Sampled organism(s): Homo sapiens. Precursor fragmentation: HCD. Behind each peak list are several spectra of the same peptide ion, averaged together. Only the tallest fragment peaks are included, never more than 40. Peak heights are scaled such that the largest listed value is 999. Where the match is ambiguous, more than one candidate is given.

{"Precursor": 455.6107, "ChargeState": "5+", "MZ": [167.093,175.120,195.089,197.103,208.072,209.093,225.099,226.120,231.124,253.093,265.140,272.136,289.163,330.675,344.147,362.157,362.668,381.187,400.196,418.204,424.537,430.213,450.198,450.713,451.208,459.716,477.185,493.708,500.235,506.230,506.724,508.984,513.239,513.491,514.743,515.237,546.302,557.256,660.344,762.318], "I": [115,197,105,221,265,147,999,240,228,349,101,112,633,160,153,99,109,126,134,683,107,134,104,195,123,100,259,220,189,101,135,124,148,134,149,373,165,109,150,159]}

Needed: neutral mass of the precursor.
2273.017 Da, the result of (m/z minus 1.00728) times 5.

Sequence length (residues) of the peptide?
Length: 18 residues.

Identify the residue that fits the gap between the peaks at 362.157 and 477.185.
Difference 115.028, in line with aspartate (D) (residue mass 115.027).

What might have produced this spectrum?
SHHDKHEDNKQEENKENR
Match confidence: very high

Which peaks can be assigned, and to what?
175.120 = y1; 197.103 = a2; 225.099 = b2; 253.093 = int HD; 265.140 = y4-NH3^2+; 272.136 = y2-NH3; 289.163 = y2; 330.675 = y5^2+; 344.147 = b3-H2O; 362.157 = b3; 362.668 = b6-H2O^2+; 381.187 = int HDK; 400.196 = y3-H2O; 418.204 = y3; 430.213 = y10^3+; 450.713 = y7-H2O^2+; 451.208 = y7-NH3^2+; 459.716 = y7^2+; 477.185 = b4; 493.708 = b8^2+; 514.743 = y8-H2O^2+; 515.237 = y8-NH3^2+; 546.302 = y4; 557.256 = y13^3+; 660.344 = y5

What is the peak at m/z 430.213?
The peak at m/z 430.213 belongs to y10^3+, i.e. the last 10 residues (NKQEENKENR), charge 3+.